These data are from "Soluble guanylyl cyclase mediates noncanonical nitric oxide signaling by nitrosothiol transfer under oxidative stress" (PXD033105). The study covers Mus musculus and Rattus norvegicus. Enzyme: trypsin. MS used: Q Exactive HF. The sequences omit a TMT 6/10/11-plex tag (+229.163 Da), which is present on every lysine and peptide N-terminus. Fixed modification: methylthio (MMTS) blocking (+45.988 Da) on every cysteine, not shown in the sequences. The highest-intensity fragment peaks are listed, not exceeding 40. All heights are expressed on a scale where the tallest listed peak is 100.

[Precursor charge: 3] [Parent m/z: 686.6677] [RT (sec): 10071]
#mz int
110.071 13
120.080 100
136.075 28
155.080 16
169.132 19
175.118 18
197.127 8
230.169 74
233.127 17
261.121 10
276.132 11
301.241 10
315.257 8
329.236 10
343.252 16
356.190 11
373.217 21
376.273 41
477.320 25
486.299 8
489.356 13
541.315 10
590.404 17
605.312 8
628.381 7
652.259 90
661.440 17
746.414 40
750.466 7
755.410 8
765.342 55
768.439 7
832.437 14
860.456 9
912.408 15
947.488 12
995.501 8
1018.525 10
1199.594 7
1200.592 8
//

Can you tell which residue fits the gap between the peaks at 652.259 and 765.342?
It works out to 113.083, which fits leucine or isoleucine (L/I) (residue mass 113.084).

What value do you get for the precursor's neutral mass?
Computed: 2056.981 Da. Method: (m/z − 1.00728) × 3.

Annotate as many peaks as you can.
175.118 is y1 +R, 373.217 is y3 +PT, 486.299 is y4 +L, 746.414 is y6 +PY, 860.456 is y7 +N, 947.488 is y8 +S, 1018.525 is y9 +A, 652.259 is b4, 765.342 is b5 +I, 912.408 is b6 +F, 356.190 is y3-17, 233.127 is internal-PY-28, 261.121 is internal-PY, 276.132 is internal-FQ, 120.080 is imm(F), 136.075 is imm(Y), 230.169 is whole tag

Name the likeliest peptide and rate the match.
- CASDIFQASNPYLPTR 0.99

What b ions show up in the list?
b4, b5 and b6.

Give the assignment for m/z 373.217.
mz=373.217; ion=y3; description=the last 3 residues (PTR), charge 1+

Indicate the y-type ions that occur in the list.
y1, y3, y4, y6, y7, y8 and y9.